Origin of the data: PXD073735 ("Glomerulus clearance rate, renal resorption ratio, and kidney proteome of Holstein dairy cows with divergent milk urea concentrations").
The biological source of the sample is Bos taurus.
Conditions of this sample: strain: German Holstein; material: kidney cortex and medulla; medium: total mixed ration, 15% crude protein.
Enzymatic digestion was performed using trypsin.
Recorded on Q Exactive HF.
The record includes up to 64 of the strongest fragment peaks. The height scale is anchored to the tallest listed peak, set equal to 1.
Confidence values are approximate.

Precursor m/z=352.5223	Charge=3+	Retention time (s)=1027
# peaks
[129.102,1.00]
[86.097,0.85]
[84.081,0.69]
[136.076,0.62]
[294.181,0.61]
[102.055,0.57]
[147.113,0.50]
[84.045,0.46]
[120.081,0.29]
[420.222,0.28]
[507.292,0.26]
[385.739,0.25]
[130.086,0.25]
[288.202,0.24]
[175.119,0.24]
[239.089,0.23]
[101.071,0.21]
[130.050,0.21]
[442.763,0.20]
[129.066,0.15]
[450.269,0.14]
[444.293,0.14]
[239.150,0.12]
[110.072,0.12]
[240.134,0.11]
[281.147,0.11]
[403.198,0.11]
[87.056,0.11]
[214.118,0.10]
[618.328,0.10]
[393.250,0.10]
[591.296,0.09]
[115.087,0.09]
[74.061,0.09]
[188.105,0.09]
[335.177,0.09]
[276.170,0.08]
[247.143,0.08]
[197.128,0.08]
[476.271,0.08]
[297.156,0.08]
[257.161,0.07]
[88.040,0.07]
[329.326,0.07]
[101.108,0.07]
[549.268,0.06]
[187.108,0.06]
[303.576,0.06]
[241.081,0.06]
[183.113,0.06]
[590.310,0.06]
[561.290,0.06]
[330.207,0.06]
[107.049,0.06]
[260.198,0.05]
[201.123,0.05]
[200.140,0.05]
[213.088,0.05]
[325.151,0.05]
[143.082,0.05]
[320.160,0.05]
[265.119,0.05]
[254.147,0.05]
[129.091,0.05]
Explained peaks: 147.113 -> y1 +K | 74.061 -> y1^2 | 294.181 -> y2 +F | 393.250 -> y3 +V | 197.128 -> y3^2 | 450.269 -> y4 +G | 507.292 -> y5 +G | 254.147 -> y5^2 | 257.161 -> b2 +KQ | 420.222 -> b3 +Y | 549.268 -> b4 +E | 129.102 -> y1-H2O | 130.086 -> y1-NH3 | 276.170 -> y2-H2O | 618.328 -> y6-H2O | 239.150 -> b2-H2O | 240.134 -> b2-NH3 | 120.081 -> b2-H2O^2 | 403.198 -> b3-NH3 | 101.108 -> a1 | 214.118 -> internal-GGV | 84.045 -> immonium E-H2O | 84.081 -> immonium K-NH3 | 101.071 -> immonium Q | 102.055 -> immonium E | 136.076 -> immonium Y
Rank 1: KQYEGGVFK
Reliability: 0.99
PTMs: none
Formula: C49H74N12O14
Precursor error: +0.3 ppm
Intensity explained: 61%
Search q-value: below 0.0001
Protein: Uridine 5'-monophosphate synthase (UMPS, P31754)
Residues the ladder does not order: K1-Q2